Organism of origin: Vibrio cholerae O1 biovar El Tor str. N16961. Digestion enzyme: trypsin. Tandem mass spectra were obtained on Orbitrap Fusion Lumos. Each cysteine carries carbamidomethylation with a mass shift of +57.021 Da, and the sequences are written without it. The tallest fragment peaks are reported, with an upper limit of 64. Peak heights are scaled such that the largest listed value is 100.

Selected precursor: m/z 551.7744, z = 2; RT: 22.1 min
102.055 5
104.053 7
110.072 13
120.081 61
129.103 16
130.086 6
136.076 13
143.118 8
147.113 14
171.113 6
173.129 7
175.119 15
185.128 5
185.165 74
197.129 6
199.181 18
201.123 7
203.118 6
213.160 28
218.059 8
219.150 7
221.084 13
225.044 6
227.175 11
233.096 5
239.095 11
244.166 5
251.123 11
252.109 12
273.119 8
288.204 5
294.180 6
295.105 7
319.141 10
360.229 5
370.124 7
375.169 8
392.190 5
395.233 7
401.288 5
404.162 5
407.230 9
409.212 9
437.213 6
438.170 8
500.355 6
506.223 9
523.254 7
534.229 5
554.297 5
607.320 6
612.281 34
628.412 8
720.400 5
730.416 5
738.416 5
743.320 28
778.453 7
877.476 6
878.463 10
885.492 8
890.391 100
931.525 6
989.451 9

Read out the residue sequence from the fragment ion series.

The precursor m/z of 551.7744 at charge 2+ translates to a neutral mass of 1101.534 Da.

y series, C-terminal end first, starting from the mass of water plus a proton (19.018):
y1 147.113: +128.095 = K
y2 294.180: +147.067 = F
y3 395.233: +101.053 = T
y5 612.281: +217.048 = a gap consistent with C(+57.02) + G
y6 743.320: +131.039 = M
y7 890.391: +147.071 = F
y8 989.451: +99.060 = V
Remaining mass between the last y ion and MH+: 113.09 = L/I

b series, reading in from the N-terminus, initial value a proton (1.007):
b2 213.160: +212.153 = a gap consistent with L/I + V
b3 360.229: +147.069 = F

Together the steps give LVFM<217.048>TFK, with each open stretch written as its mass. L is written for L/I.

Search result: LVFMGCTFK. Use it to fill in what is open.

- GC(cam): calculated 217.052, observed 217.048
Calculated mass 1101.535 Da; observed 1101.534 Da.

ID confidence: very high
What each peak is: 147.113 y1; 294.180 y2; 395.233 y3; 612.281 y5; 743.320 y6; 890.391 y7; 989.451 y8; 213.160 b2; 360.229 b3; 129.103 y1-H2O; 130.086 y1-NH3; 185.165 a2; 218.059 GC internal; 104.053 imm. M; 120.081 imm. F